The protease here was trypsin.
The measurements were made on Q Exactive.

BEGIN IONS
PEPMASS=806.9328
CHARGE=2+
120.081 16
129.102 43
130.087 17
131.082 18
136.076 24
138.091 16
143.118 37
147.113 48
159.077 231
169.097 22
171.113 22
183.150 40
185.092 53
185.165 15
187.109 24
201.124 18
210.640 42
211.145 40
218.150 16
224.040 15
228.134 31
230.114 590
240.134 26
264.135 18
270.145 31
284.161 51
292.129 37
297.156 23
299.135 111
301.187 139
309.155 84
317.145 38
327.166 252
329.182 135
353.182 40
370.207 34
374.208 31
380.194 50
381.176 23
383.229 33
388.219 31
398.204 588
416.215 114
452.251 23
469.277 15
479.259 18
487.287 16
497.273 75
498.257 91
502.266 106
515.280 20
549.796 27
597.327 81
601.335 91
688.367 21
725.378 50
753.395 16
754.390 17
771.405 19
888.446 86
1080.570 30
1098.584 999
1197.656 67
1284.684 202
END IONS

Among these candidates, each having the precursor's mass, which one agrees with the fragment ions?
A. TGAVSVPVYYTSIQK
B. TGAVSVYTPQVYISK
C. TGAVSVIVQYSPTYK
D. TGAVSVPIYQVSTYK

D, namely TGAVSVPIYQVSTYK.

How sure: confident, 99%
Ion assignments: y1 +K (147.113); y4 +STY (498.257); y5 +V (597.327); y6 +Q (725.378); y7 +Y (888.446); y9 +PI (1098.584); y9++ (549.796); y10 +V (1197.656); y11 +S (1284.684); b2 +TG (159.077); b3 +A (230.114); b4 +V (329.182); b5 +S (416.215); b6 +V (515.280); y1-H2O (129.102); y1-NH3 (130.087); y9-H2O (1080.570); b5-H2O (398.204); b6-H2O (497.273); a2 (131.082); a4 (301.187); a5 (388.219); a6 (487.287); int AV-CO (143.118); int VS-H2O (169.097); int AV (171.113); int PI-CO (183.150); int VS (187.109); int PI (211.145); int QV (228.134); int YQ-CO (264.135); int SVP (284.161); int YQ (292.129); int PIY (374.208); int VSVP (383.229); int PIYQ (502.266); int PIYQV (601.335); int PIYQVS (688.367); imm Y (136.076)